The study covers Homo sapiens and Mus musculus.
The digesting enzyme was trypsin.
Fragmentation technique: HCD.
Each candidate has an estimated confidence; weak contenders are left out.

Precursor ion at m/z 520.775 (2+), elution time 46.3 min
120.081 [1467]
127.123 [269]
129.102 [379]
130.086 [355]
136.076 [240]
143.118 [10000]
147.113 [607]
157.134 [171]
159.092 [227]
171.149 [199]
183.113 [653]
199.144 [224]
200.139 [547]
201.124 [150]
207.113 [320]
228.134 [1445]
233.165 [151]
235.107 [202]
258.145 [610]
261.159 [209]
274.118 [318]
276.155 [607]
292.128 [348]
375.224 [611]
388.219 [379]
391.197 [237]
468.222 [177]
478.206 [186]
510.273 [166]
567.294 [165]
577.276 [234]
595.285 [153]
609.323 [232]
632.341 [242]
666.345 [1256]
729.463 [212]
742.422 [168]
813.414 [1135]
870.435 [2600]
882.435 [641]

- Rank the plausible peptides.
  (cam)-IGFGSFVEK, 85%

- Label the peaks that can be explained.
  - 120.081: F immonium
- 129.102: y1-H2O
- 130.086: y1-NH3
- 143.118: a1
- 147.113: y1
- 200.139: a2
- 207.113: int(SF-CO)
- 228.134: b2
- 235.107: int(SF)
- 258.145: y2-H2O
- 274.118: int(FGS-H2O)
- 276.155: y2
- 292.128: int(FGS)
- 375.224: y3
- 391.197: int(GSFV)
- 609.323: y5
- 666.345: y6
- 813.414: y7
- 870.435: y8

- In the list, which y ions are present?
  y1, y2, y3, y5, y6, y7 and y8.

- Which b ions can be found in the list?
  b2.